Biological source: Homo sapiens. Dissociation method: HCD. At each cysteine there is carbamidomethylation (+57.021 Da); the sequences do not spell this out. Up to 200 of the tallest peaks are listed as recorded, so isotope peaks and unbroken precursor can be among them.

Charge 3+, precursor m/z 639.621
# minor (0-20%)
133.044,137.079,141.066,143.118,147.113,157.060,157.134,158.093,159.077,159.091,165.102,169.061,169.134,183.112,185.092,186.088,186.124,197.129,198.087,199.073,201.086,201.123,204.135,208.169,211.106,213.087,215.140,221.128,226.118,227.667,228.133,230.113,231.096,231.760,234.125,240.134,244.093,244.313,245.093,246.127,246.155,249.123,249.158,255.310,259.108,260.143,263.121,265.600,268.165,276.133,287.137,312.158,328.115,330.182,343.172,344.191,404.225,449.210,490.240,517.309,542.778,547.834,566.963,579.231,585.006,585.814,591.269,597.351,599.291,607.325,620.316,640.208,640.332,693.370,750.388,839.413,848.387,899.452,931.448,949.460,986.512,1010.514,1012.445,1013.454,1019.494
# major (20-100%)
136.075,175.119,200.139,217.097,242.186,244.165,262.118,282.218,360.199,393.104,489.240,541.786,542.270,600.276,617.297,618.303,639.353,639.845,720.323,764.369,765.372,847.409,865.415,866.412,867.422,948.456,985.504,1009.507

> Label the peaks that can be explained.
y1 +R at 175.119, y2 +A at 246.155, y3 +N at 360.199, y4 +E at 489.240, y5 +Q at 617.297, y6 +F at 764.369, y7 +T at 865.415, y8 +M[Oxidation] at 1012.445, b2 +FN at 262.118, b5 +LDT at 591.269, b6 +E at 720.323, y1-NH3 at 158.093, y3-NH3 at 343.172, y5-H2O at 599.291, y5-NH3 at 600.276, y7-H2O at 847.409, y7-NH3 at 848.387, y8-CH4SO at 948.456, y9-CH4SO at 1019.494, b2-NH3 at 245.093, a2 at 234.125, internal-NA at 186.088, internal-NL-CO at 200.139, internal-TE-H2O at 213.087, internal-TF-CO at 221.128, internal-NL at 228.133, internal-TE at 231.096, internal-EN at 244.093, internal-TF at 249.123, internal-FQ at 276.133, b2 M+1 at 263.121, y4 M+1 at 490.240, y5 M+1 at 618.303, y6 M+1 at 765.372, y7 M+1 at 866.412, y7 M+2 at 867.422, y8-CH4SO M+1 at 949.460, y8 M+1 at 1013.454

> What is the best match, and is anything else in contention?
* FNLDTENAM[Oxidation]TFQENAR (99%)

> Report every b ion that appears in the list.
b2, b5 and b6.

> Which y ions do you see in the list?
y1, y2, y3, y4, y5, y6, y7 and y8.